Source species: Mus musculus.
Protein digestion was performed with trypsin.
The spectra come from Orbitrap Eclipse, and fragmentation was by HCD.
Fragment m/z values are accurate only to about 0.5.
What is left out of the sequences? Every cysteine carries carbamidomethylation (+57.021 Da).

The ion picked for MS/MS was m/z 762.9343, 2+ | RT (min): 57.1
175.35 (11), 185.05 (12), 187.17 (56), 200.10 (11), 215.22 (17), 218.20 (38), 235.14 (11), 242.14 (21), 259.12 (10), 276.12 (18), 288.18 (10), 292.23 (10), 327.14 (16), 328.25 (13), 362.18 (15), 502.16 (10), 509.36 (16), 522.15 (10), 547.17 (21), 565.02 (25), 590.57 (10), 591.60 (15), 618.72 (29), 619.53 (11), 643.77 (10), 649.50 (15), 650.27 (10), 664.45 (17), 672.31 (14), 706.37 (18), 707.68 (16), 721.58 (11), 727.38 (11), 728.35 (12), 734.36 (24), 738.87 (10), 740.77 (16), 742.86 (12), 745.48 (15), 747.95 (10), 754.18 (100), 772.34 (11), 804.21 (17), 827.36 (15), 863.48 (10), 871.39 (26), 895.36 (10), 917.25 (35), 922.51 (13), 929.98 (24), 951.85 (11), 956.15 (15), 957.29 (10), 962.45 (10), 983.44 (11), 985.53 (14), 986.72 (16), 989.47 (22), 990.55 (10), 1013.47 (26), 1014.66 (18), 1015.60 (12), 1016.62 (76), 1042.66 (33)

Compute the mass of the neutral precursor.
It is 1523.854 Da, since (m/z − 1.00728) × 2 gives that value.

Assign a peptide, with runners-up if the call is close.
LGALQGNHFTVVLR
Reliability: 0.98
Other contenders: none close

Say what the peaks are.
m/z 288.18: y2+ +LR
m/z 734.36: y6+
m/z 871.39: y7+ +H
m/z 985.53: y8+ +N
m/z 1042.66: y9+ +G
m/z 706.37: y13++
m/z 242.14: b3+ +LGA
m/z 327.14: a4+
m/z 522.15: b6-H2O+ or y9++
m/z 754.18: prec-H2O++

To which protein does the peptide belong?
Pseudouridylate synthase 7 homolog (Pus7, Q91VU7), residues 336 to 349.

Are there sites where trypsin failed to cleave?
None.